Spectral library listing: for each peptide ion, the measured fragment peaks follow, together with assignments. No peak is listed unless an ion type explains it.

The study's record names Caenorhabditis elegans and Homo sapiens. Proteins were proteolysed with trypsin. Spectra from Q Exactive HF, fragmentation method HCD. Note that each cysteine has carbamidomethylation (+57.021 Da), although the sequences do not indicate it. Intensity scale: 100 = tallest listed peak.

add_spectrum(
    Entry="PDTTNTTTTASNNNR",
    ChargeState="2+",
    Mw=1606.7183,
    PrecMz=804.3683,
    peak_list=[(159.075,10,"int. AS"),(175.119,86,"y1"),(185.092,37,"a2"),(199.069,7,"int. DT-18"),(203.101,8,"int. TT"),(213.087,97,"b2"),(216.098,20,"int. TN"),(217.081,18,"int. DT"),(289.159,12,"y2"),(296.122,19,"b3-18"),(314.135,71,"b3"),(387.186,11,"a4"),(397.173,33,"b4-18"),(403.205,8,"y3"),(415.182,14,"b4"),(511.211,12,"b5-18"),(512.198,9,"b5-17"),(517.245,14,"y4"),(529.224,18,"b5"),(604.280,54,"y5"),(612.264,18,"b6-18"),(613.253,10,"b6-17"),(630.267,12,"b6"),(675.316,56,"y6"),(689.330,9,"y13-18^2"),(776.365,70,"y7"),(795.348,21,"parent-18^2"),(795.861,15,"parent-17^2"),(877.415,93,"y8"),(978.461,100,"y9"),(1079.513,80,"y10"),(1176.522,18,"y11-17"),(1193.552,76,"y11"),(1277.566,8,"y12-17"),(1294.596,33,"y12"),(1395.634,20,"y13"),(1510.659,21,"y14")]
)
ID confidence: 99%